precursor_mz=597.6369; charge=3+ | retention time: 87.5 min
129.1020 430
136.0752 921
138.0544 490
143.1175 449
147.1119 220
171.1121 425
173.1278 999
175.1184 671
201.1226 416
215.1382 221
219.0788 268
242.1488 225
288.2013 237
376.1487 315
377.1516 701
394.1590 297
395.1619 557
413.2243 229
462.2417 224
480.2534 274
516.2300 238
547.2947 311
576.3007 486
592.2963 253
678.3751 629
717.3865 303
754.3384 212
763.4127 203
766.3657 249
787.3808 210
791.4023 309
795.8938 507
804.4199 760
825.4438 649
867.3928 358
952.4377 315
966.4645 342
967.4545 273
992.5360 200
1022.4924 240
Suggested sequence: TVDNHVSNVFTK(+57.02)TGSK (unlikely, 35%)
Precursor neutral mass: 1789.889 Da
Annotation: 129.1020 (y_1-H2O), 147.1119 (y_1), 173.1278 (a_2), 201.1226 (b_2), 413.2243 (y_7++), 678.3751 (y_6), 787.3808 (y_14-NH3++), 795.8938 (y_14++), 825.4438 (y_7), 867.3928 (b_8), 966.4645 (b_9)

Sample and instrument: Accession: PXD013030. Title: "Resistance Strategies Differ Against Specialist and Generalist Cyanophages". The sample: organism: Synechococcus; treatment: cyanophage infection. The digesting enzyme was trypsin. The mass spectrometer used was Q Exactive, with HCD as the fragmentation method.